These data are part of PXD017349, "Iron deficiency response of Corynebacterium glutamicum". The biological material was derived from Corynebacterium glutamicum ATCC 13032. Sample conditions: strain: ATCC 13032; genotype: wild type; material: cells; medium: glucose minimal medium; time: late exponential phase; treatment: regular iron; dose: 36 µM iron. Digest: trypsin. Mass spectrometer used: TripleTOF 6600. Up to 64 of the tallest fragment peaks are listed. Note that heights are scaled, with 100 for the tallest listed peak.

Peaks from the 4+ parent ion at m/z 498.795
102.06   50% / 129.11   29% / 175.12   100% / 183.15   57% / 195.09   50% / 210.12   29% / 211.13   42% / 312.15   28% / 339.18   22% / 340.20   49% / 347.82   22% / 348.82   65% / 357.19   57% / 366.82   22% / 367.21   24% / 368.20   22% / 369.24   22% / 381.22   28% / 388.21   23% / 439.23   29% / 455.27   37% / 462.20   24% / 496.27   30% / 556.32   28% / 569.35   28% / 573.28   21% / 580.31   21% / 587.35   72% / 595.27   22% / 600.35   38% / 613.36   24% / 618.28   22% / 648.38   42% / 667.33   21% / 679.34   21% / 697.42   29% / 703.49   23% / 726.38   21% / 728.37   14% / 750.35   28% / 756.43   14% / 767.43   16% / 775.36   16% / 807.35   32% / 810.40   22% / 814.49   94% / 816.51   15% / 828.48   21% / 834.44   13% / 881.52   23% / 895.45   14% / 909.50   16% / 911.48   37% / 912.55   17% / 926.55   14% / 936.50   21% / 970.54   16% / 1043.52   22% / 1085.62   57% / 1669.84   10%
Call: IKQVEVPIVGDAREVLAR (0.90)
Modifications: none
Formula: C88H154N26O26
Monoisotopic mass: 1991.1528 Da
Backbone bonds with an ion: 5 of 17
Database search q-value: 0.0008
From protein: Acetolactate synthase large subunit (ilvB, P42463)
Protein's organism: Corynebacterium glutamicum
Observed mass: 1991.151 Da
Stretches of unproven order: I1-V6, P7-I8, V9-D11, A12-R13, E14-A17
Fragment matches: 175.12: y1, 587.35: y5, 648.38: y12^2+, 697.42: b6, 814.49: y7, 1085.62: y10